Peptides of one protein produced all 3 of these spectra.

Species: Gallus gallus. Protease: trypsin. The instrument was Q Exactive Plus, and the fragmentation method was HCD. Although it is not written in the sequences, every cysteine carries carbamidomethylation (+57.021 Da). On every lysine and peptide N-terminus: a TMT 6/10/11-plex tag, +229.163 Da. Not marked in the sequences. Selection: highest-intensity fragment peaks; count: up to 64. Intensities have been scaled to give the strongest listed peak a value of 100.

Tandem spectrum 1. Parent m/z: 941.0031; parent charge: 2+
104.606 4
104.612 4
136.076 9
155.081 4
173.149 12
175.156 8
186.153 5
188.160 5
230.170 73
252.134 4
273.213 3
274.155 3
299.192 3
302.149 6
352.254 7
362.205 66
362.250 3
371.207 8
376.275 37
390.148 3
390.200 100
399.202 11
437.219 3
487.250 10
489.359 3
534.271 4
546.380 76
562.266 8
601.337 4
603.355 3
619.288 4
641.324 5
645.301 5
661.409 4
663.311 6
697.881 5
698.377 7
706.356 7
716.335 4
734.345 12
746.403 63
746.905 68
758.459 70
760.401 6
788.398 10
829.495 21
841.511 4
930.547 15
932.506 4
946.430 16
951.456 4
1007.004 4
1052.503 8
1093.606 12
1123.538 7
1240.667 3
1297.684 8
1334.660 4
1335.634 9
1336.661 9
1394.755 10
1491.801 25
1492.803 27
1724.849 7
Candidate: CPPGFYTAPDGLK
Confidence: high, 99%
Assignments:
m/z 136.076: immonium Y
m/z 155.081: int(PG)
m/z 230.170: cleaved tag
m/z 252.134: int(PPG)
m/z 302.149: int(PGF)
m/z 362.205: a(1)
m/z 376.275: y(1)
m/z 390.200: b(1)
m/z 399.202: int(PPGF)
m/z 487.250: b(2)
m/z 489.359: y(2)
m/z 546.380: y(3)
m/z 562.266: int(PPGFY)
m/z 641.324: b(4)
m/z 661.409: y(4)
m/z 663.311: int(PPGFYT)
m/z 697.881: y(11)++
m/z 698.377: y(11)++ iso1
m/z 746.403: y(12)++
m/z 746.905: y(12)++ iso1
m/z 758.459: y(5)
m/z 760.401: a(5)
m/z 788.398: b(5)
m/z 829.495: y(6)
m/z 930.547: y(7)
m/z 951.456: b(6)
m/z 1052.503: b(7)
m/z 1093.606: y(8)
m/z 1123.538: b(8)
m/z 1240.667: y(9)
m/z 1297.684: y(10)
m/z 1335.634: b(10)
m/z 1394.755: y(11)
m/z 1491.801: y(12)
m/z 1492.803: y(12) iso1

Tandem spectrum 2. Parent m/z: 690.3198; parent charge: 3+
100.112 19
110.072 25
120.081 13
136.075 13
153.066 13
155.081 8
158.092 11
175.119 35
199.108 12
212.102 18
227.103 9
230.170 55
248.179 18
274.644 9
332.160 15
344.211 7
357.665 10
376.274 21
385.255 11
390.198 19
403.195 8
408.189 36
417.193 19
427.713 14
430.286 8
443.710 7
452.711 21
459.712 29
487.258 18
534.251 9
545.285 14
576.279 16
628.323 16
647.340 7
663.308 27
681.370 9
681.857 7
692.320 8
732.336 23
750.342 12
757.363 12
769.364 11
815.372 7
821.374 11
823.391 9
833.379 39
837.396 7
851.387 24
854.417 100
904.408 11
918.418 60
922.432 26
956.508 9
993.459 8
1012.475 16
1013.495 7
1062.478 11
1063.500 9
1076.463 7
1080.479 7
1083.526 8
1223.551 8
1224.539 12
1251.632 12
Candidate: CWSSTAASAPEM[Oxidation]CPIR
Confidence: high, 99%
Assignments:
m/z 158.092: y(1)-NH3
m/z 175.119: y(1)
m/z 230.170: cleaved tag
m/z 385.255: y(3)
m/z 390.198: b(1)
m/z 427.713: y(7)-CH4SO++
m/z 459.712: y(7)++
m/z 545.285: y(4)
m/z 576.279: b(2)
m/z 628.323: y(5)-CH4SO
m/z 663.308: b(3)
m/z 692.320: y(5)
m/z 732.336: b(4)-H2O
m/z 750.342: b(4)
m/z 757.363: y(6)-CH4SO
m/z 821.374: y(6)
m/z 823.391: a(5)
m/z 833.379: b(5)-H2O
m/z 851.387: b(5)
m/z 854.417: y(7)-CH4SO
m/z 904.408: b(6)-H2O
m/z 918.418: y(7)
m/z 922.432: b(6)
m/z 993.459: b(7)
m/z 1062.478: b(8)-H2O
m/z 1080.479: b(8)
m/z 1083.526: y(10)-CH4SO

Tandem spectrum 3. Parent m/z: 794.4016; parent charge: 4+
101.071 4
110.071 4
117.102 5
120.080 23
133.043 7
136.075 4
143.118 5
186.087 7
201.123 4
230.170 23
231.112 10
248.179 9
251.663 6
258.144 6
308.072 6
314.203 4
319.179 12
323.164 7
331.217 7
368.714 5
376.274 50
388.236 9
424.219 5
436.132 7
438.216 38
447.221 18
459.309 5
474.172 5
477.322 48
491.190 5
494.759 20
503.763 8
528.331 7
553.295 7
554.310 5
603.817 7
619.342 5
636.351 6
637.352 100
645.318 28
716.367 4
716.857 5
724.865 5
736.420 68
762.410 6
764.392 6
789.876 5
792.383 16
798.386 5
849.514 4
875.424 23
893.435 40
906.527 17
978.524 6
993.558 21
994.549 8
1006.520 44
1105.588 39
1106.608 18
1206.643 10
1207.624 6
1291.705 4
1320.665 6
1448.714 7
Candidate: TGPCFTLVTNQM[Oxidation]CQGQLSGIVCTK
Confidence: high, 99%
Assignments:
m/z 101.071: immonium Q
m/z 120.080: immonium F
m/z 133.043: immonium C(cam)
m/z 186.087: int(QG)
m/z 201.123: int(VT)
m/z 230.170: cleaved tag
m/z 258.144: int(LSG)
m/z 308.072: int(M[Oxidation]C)
m/z 319.179: y(3)++
m/z 331.217: b(1)
m/z 368.714: y(4)++
m/z 376.274: y(1)
m/z 388.236: b(2)
m/z 436.132: int(QM[Oxidation]C)
m/z 459.309: y(2)-H2O
m/z 474.172: int(CQGQ)
m/z 477.322: y(2)
m/z 491.190: int(TNQM[Oxidation])
m/z 619.342: y(3)-H2O
m/z 637.352: y(3)
m/z 645.318: b(4)
m/z 736.420: y(4)
m/z 764.392: a(5)
m/z 792.383: b(5)
m/z 849.514: y(5)
m/z 875.424: b(6)-H2O
m/z 893.435: b(6)
m/z 906.527: y(6)
m/z 978.524: a(7)
m/z 993.558: y(7)
m/z 1006.520: b(7)
m/z 1105.588: b(8)
m/z 1206.643: b(9)
m/z 1291.705: y(10)
m/z 1320.665: b(10)

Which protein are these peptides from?
Fibrillin-1 (FBN1, A0A8V0ZDK1).